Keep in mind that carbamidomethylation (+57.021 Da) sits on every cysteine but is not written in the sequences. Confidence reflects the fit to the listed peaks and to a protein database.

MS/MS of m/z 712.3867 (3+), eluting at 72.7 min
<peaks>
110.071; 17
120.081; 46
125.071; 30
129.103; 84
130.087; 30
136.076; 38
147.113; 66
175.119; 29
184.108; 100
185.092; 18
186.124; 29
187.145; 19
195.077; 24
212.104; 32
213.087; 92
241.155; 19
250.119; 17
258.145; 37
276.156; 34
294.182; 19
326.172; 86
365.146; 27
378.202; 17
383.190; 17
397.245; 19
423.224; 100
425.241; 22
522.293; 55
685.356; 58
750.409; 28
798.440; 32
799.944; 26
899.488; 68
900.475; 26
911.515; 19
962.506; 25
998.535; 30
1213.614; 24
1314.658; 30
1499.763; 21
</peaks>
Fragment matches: 147.113: y1 | 276.156: y2 | 423.224: y3 | 522.293: y4 | 685.356: y5 | 798.440: y6 | 899.488: y7 | 750.409: y13(2+) | 799.944: y14(2+) | 212.104: b2 | 129.103: y1-H2O | 130.087: y1-NH3 | 258.145: y2-H2O | 195.077: b2-NH3 | 184.108: a2 | 185.092: PD-CO internal | 186.124: GK internal | 213.087: PD internal | 326.172: PDI internal | 378.202: TLY internal | 425.241: PDIV internal | 120.081: immonium F | 136.076: immonium Y
Top hit: NPPDIVGKTSQVTLYVFEK (high, 99%)
Mods: none | Formula: C98H155N23O30 | Share of listed intensity explained: 74% | Cleavages seen: 10 of 18 | Source protein: Myelin protein P0 (MPZ, P25189) | Location: 131-149 | Protein's organism: Homo sapiens | Precursor neutral mass: 2134.138 Da | Residues the ladder does not order: N1-P2, P3-I5, G7-V12

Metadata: The sample comes from Homo sapiens. Conditions of this sample: clinical group: histologically normal; time: adult; material: spinal cord; extract: SDS-PAGE gel protein fractionation; method: gel fractionation, LTQ Orbitrap Elite; fraction: 20. Protease for the digest: trypsin. Peptide fragmentation: HCD.